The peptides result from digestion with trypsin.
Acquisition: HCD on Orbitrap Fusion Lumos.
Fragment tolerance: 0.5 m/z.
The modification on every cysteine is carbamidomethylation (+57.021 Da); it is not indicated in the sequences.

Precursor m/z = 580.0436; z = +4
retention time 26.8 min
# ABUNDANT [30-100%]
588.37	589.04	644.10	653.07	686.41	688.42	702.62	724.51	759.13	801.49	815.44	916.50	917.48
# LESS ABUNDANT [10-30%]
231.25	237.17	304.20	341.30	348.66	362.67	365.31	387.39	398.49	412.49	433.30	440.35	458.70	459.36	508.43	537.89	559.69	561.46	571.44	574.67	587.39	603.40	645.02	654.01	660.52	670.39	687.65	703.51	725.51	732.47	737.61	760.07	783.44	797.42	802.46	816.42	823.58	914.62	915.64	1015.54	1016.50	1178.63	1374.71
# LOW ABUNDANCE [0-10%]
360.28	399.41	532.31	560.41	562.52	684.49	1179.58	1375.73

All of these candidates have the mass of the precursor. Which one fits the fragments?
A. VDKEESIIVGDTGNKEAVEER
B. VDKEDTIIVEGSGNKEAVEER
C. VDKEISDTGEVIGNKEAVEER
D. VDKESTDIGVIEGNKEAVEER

Answer: B
b and y ions matched to peaks: 13 for A, 17 for B, 11 for C and 12 for D.

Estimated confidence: near certain
Peak annotations:
304.20: y2
433.30: y3
532.31: y4
587.39: b5
588.37: y11²⁺
603.40: y5
644.10: b12²⁺
653.07: y12²⁺
670.39: b6-H2O
688.42: b6
702.62: y13²⁺
732.47: y6
759.13: y14²⁺
783.44: b7-H2O
801.49: b7
802.46: b7 13C
815.44: y15²⁺
914.62: b8
915.64: b8 13C